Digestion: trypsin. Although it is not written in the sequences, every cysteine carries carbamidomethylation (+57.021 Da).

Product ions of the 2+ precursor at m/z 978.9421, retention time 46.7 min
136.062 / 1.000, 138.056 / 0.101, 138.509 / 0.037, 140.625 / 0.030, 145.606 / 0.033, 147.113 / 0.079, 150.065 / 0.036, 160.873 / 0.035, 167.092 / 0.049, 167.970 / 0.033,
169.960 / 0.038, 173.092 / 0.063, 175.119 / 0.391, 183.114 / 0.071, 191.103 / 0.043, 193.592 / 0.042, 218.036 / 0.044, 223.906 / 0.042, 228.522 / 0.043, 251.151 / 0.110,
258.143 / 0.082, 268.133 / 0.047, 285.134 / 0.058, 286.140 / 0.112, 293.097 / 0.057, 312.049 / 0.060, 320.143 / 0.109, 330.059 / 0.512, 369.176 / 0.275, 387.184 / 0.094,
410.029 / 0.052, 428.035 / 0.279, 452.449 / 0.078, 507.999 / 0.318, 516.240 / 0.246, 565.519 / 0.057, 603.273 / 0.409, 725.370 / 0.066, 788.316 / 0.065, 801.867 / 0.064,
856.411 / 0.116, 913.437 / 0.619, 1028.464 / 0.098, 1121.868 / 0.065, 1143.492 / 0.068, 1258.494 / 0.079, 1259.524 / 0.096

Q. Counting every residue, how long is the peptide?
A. 19 amino acid residues.

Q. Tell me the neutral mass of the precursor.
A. 1955.870 Da, which is the difference m/z − 1.00728 multiplied by 2.

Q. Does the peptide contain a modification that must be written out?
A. None.

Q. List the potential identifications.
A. {"DGITVNVDDDGPGVSPEDR": "firm, 99%"}

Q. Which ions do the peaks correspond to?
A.
175.119  y1
258.143  a3
286.140  b3
369.176  b4-H2O
387.184  b4
516.240  y4
603.273  y5
856.411  y8
913.437  y9
1028.464  y10
1143.492  y11

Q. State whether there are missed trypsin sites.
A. None present.